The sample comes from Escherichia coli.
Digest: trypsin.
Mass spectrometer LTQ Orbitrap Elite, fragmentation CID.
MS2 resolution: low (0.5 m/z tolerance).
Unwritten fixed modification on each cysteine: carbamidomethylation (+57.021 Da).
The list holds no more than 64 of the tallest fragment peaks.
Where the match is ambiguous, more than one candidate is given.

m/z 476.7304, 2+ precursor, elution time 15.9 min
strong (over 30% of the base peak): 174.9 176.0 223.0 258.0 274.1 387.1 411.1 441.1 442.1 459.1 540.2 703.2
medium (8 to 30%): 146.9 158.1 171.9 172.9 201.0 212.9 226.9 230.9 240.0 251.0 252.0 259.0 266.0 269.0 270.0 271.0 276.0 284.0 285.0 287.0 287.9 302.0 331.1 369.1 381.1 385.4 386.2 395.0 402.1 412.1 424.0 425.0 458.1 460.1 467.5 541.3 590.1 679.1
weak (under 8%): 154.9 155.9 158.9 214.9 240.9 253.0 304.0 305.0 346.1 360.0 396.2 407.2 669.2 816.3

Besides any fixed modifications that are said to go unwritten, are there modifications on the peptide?
Yes. Mods: cyclisation to pyroglutamate on the N-terminus.

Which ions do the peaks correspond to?
174.9 (y1 +R), 274.1 (y2 +V), 411.1 (y3 +H), 540.2 (y4 +E), 669.2 (y5 +E), 284.0 (b3 +(pyro)-QAT), 679.1 (b6 +EEH), 266.0 (b3-H2O), 395.0 (b4-H2O), 154.9 (a2), 467.5 (precursor-H2O++), 396.2 (b4-H2O M+1), 412.1 (y3 M+1), 541.3 (y4 M+1)

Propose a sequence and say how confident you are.
(pyro)-QATEEHVR
Assignment confidence: 0.99
Lower-ranked matches: nothing close

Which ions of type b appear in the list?
b3 and b6.

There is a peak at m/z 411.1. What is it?
m/z 411.1 represents y3, namely the last 3 residues (HVR), charge 1+.